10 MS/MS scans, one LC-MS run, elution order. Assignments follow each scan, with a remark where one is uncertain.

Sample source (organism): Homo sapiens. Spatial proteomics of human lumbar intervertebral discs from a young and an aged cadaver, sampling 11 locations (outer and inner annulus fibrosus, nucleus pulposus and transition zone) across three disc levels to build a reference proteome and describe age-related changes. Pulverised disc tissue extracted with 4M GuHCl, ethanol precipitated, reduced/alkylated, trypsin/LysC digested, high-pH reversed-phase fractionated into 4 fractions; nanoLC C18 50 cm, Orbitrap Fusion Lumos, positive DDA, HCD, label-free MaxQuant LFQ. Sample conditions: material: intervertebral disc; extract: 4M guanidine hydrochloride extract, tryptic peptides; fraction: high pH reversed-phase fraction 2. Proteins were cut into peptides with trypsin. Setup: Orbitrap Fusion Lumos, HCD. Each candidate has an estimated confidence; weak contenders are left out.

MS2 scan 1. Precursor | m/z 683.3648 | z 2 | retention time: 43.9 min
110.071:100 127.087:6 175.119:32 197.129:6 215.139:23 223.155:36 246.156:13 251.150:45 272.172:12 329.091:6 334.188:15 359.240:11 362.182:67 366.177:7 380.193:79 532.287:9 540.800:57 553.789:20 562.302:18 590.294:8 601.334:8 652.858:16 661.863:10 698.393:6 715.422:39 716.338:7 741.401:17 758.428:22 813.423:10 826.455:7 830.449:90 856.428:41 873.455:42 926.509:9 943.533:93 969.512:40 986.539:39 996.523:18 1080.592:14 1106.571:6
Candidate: ELHLDNNK(carb)LAR - likely, 75%
Matched peaks:
immonium H: 110.071
y1+: 175.119
a2+: 215.139
int(LH-CO): 223.155
y2+: 246.156
int(LH): 251.150
y3+: 359.240
b3-H2O+: 362.182
int(HLD): 366.177
b3+: 380.193
y9-NH3++: 553.789
y9++: 562.302
b5-H2O+: 590.294
y6-NH3+: 741.401
y6+: 758.428
y7-NH3+: 856.428
y7+: 873.455
y8-NH3+: 969.512
y8+: 986.539
y9-NH3+: 1106.571

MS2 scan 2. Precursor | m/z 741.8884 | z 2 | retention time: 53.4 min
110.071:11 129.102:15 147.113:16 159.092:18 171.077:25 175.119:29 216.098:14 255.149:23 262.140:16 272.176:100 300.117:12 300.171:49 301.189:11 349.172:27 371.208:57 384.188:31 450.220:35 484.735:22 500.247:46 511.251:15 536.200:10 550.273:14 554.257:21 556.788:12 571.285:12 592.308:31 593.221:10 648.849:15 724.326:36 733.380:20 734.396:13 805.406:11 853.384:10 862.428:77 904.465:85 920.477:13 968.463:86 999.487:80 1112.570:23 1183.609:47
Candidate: WIALHGNQITSDK - near certain, 99%
Precursor mass error: -0.3 ppm | Explained intensity: 60% | Backbone bonds with an ion: 11 of 12 | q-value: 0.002 | Protein's organism: Homo sapiens | Peptide ends: one end was not made by the enzyme
Matched peaks:
immonium H: 110.071
y1-H2O+: 129.102
y1+: 147.113
immonium W: 159.092
y2+: 262.140
a2+: 272.176
b2+: 300.171
y3+: 349.172
b3+: 371.208
y4+: 450.220
y9++: 500.247
y10++: 556.788
y11++: 592.308
y12++: 648.849
precursor-NH3++: 733.380
y7+: 805.406
y8+: 862.428
b8+: 920.477
y9+: 999.487
y10+: 1112.570
y11+: 1183.609

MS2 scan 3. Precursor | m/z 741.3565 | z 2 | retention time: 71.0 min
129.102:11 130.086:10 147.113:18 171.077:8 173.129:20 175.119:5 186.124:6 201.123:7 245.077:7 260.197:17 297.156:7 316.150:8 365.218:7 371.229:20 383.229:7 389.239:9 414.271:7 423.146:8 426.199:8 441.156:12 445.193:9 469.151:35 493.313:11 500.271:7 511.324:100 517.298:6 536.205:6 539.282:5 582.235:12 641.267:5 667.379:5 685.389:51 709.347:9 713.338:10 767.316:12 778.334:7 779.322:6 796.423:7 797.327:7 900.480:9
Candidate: SLDEISQPAQELK and an aluminium ion in place of three protons (+23.958 Da), position not fixed by the fragments - very likely, 90%
Protein's organism: Homo sapiens
Matched peaks:
y1-H2O+: 129.102
y1-NH3+: 130.086
y1+: 147.113
a2+: 173.129
b2+: 201.123
y2+: 260.197
int(QPA): 297.156
b3+: 316.150
y3-H2O+: 371.229
y3+: 389.239
int(PAQE): 426.199
a4+: 441.156
b4+: 469.151
y4-NH3+: 500.271
y4+: 517.298
int(PAQEL): 539.282
b5+: 582.235
y6-H2O+: 667.379
y6+: 685.389
b7-H2O+: 779.322
y7-NH3+: 796.423
b7+: 797.327
y8+: 900.480

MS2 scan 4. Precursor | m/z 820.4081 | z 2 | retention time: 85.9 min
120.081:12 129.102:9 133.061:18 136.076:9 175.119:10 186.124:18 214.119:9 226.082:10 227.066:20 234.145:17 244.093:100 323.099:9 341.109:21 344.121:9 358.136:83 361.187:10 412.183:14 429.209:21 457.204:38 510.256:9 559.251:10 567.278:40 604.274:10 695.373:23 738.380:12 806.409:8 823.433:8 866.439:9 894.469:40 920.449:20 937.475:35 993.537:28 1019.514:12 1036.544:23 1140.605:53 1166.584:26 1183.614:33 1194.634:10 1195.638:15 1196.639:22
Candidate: DQNVFVAQK(carb)GFESK - likely, 80%
Matched peaks:
immonium F: 120.081
y1-H2O+: 129.102
int(NV-CO): 186.124
int(NV): 214.119
b2-H2O+: 226.082
b2-NH3+: 227.066
y2+: 234.145
b2+: 244.093
b3-NH3+: 341.109
b3+: 358.136
int(NVF): 361.187
a4+: 429.209
b4+: 457.204
y4+: 510.256
y5+: 567.278
b5+: 604.274
y6+: 738.380
y7+: 866.439
y8-NH3+: 920.449
y8+: 937.475
y9-NH3+: 1019.514
y9+: 1036.544
y10-NH3+: 1166.584
y10+: 1183.614

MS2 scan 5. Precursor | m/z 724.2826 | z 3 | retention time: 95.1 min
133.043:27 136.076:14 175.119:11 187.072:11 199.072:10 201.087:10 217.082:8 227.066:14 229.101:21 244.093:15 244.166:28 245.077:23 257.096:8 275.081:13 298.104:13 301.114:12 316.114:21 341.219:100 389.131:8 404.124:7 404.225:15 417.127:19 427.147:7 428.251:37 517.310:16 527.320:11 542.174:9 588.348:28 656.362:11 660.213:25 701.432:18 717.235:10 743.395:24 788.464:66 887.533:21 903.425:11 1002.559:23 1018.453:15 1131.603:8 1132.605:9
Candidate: no peptide assigned

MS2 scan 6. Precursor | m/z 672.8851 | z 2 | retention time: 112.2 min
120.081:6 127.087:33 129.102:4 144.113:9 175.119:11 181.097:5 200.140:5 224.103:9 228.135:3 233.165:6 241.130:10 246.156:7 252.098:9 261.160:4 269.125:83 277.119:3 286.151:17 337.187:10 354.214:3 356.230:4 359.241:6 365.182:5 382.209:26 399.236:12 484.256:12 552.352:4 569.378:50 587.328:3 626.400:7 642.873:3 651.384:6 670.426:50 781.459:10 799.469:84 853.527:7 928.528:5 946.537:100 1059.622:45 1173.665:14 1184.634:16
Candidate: K(carb)NLFETPILAR - very likely, 90%
Precursor mass error: -0.4 ppm | Explained intensity: 79% | Backbone bonds with an ion: 9 of 10 | Protein's organism: Homo sapiens
Matched peaks:
immonium F: 120.081
a1+: 144.113
y1+: 175.119
int(NL-CO): 200.140
int(NL): 228.135
int(LF-CO): 233.165
y2+: 246.156
int(LF): 261.160
b2-NH3+: 269.125
int(FE): 277.119
b2+: 286.151
y3+: 359.241
b3-NH3+: 382.209
b3+: 399.236
y5-NH3+: 552.352
y5+: 569.378
y6+: 670.426
y7-H2O+: 781.459
y7+: 799.469
y8-H2O+: 928.528
y8+: 946.537
y9+: 1059.622
y10+: 1173.665

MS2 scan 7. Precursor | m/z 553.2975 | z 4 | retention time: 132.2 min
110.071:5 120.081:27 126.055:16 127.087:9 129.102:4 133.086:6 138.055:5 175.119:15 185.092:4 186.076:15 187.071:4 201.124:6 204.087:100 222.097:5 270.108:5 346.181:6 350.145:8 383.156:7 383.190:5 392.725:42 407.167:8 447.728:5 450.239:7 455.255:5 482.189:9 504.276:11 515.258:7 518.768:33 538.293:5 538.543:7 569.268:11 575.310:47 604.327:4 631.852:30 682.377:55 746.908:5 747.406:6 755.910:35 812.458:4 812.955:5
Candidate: QTK(carb)DALFTILHDLRPQDR - likely, 80%; or (carb)-QTKDALFTILHDLRPQDR - long shot, 10%
Protein's organism: Homo sapiens
Matched peaks for the first candidate:
immonium H: 110.071
immonium F: 120.081
y1+: 175.119
int(DA): 187.071
y8+++: 346.181
y6++: 392.725
y7++: 450.239
y11+++: 455.255
y12+++: 504.276
y4+: 515.258
y8++: 518.768
b5-H2O+: 569.268
y9++: 575.310
y10++: 631.852
y11++: 682.377
y12-H2O++: 746.908
y12-H2O++ isotope: 747.406
y12++: 755.910
y13++: 812.458
y13++ isotope: 812.955

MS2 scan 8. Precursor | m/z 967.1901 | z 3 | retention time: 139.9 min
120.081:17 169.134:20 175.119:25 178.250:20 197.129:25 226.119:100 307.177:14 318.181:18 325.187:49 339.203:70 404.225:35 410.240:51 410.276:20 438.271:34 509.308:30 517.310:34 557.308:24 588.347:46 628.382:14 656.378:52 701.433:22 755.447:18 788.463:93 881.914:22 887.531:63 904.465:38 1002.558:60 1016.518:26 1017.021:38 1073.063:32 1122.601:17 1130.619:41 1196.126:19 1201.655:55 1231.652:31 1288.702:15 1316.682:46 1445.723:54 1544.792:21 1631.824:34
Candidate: VPQIAFVITGGK(cam)SVEDAQDVSLALTQR - likely, 70%
Matched peaks:
immonium F: 120.081
a2+: 169.134
y1+: 175.119
b2+: 197.129
int(PQ): 226.119
b3-H2O+: 307.177
int(AFV): 318.181
b3+: 325.187
int(PQI): 339.203
y3+: 404.225
int(PQIA): 410.240
a4+: 410.276
b4+: 438.271
b5+: 509.308
y4+: 517.310
int(PQIAF): 557.308
y5+: 588.347
a6+: 628.382
b6+: 656.378
y6+: 701.433
b7+: 755.447
y7+: 788.463
y8+: 887.531
y9+: 1002.558
y19++: 1016.518
y19++ isotope: 1017.021
y20++: 1073.063
y21++: 1122.601
y10+: 1130.619
y22++: 1196.126
y11+: 1201.655
y23++: 1231.652
y12+: 1316.682
y13+: 1445.723
y14+: 1544.792
y15+: 1631.824

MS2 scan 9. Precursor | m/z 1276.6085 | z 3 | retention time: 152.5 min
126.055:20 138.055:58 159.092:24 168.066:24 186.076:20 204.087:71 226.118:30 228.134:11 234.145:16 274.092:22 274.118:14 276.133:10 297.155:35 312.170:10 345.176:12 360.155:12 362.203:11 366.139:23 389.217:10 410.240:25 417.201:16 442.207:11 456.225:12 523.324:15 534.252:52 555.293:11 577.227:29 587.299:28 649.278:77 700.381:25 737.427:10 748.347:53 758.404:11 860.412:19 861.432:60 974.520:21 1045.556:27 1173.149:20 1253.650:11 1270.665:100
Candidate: LSWSVAQGPFDSFVVQYEDTN(deam)GQPQALLVDGDQSK picked at isotope +1 - very likely, 85%
Explained intensity: 58% | Backbone bonds with an ion: 9 of 34
Matched peaks:
immonium W: 159.092
int(QP): 226.118
int(VQ): 228.134
y2+: 234.145
int(SW): 274.118
int(PQA): 297.155
y3-NH3+: 345.176
int(PFD): 360.155
y3+: 362.203
int(PQAL): 410.240
b4-H2O+: 456.225
int(PQALL): 523.324
y5+: 534.252
b5-H2O+: 555.293
y6+: 649.278
y7+: 748.347
y8+: 861.432
y9+: 974.520
y10+: 1045.556
y12+: 1270.665

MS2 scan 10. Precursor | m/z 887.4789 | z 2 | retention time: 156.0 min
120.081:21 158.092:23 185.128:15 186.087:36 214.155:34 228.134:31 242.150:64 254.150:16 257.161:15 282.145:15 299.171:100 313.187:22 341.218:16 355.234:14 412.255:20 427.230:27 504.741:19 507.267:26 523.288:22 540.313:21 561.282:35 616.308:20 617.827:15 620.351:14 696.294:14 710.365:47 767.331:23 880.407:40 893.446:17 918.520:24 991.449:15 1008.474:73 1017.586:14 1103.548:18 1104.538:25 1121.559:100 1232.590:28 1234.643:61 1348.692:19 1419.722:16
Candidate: LAGLGLQQLDE(cam)GLFSR - long shot, 15%; or LAGLGQLQLDE(cam)GLFSR - long shot, 15%; or LAGLGLQQLD(cam)EGLFSR - long shot, 10%
Matched peaks for the first candidate:
immonium F: 120.081
y1-NH3+: 158.092
b2+: 185.128
a3+: 214.155
int(GLG): 228.134
b3+: 242.150
int(GLQ): 299.171
int(GLGL): 341.218
b4+: 355.234
b5+: 412.255
int(GLQQ): 427.230
y9++: 561.282
y10-H2O++: 616.308
y12++: 710.365
y7+: 880.407
y9-H2O+: 1103.548
y9-NH3+: 1104.538
y9+: 1121.559
y10-NH3+: 1232.590
b12-H2O+: 1234.643
y12+: 1419.722